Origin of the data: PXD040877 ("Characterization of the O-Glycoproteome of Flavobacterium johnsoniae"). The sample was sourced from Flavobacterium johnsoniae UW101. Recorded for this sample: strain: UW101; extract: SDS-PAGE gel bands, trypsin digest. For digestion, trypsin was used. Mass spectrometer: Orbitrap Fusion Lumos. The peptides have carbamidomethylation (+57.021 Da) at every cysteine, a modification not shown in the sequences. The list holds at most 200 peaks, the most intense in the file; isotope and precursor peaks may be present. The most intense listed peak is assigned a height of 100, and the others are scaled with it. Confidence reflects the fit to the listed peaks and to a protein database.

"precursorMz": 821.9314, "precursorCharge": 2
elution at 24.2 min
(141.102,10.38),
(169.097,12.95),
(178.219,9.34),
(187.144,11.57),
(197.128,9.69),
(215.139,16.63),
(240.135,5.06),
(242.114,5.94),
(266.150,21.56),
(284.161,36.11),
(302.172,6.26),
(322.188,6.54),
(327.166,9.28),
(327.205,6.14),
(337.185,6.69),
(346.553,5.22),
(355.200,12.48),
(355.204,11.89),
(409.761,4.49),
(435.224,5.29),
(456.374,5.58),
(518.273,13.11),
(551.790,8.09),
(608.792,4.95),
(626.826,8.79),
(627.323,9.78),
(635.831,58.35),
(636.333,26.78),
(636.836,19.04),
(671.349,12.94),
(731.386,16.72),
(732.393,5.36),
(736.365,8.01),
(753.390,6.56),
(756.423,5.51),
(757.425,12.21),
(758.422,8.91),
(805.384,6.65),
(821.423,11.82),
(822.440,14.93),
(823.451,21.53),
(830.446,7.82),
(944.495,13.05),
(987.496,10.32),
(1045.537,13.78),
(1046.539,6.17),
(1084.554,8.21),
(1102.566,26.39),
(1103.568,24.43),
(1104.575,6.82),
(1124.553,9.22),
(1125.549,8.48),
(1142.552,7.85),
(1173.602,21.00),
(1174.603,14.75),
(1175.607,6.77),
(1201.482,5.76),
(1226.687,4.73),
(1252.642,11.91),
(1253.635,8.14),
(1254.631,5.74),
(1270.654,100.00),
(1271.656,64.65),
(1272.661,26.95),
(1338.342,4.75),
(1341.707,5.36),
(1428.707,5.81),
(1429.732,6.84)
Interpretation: LTSAPAGTNVNVYAHK [firm, 99%]
Modified residues: none
Chemical formula: C72H115N21O23
Theoretical neutral mass: 1641.8475 Da
Bond coverage: 10 of 15
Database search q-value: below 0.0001
Protein: PKD domain containing protein (Fjoh_0604, A5FMD4)
Residues: 740-755
Species: Flavobacterium johnsoniae
Residues the ladder does not order: L1-T2, N11-V12, Y13-K16
Fragment ions:
- int(AP-28), 141.102
- int(AP), 169.097
- a2, 187.144
- b2-18, 197.128
- b2, 215.139
- int(APA), 240.135
- b3-18, 284.161
- b3, 302.172
- int(SAPA), 327.166
- b4-18, 355.200
- y4, 518.273
- y10(2+), 551.790
- y12-18(2+), 626.826
- y12-17(2+), 627.323
- y12(2+), 635.831
- y12(2+)+i, 636.333
- y12(2+)+2i, 636.836
- y13(2+), 671.349
- y6, 731.386
- y6+i, 732.393
- y7, 830.446
- y8, 944.495
- y9, 1045.537
- y9+i, 1046.539
- y10-18, 1084.554
- y10, 1102.566
- y10+i, 1103.568
- y10+2i, 1104.575
- y11, 1173.602
- y11+i, 1174.603
- y11+2i, 1175.607
- y12-18, 1252.642
- y12-18+i, 1253.635
- y12-18+2i, 1254.631
- y12, 1270.654
- y12+i, 1271.656
- y12+2i, 1272.661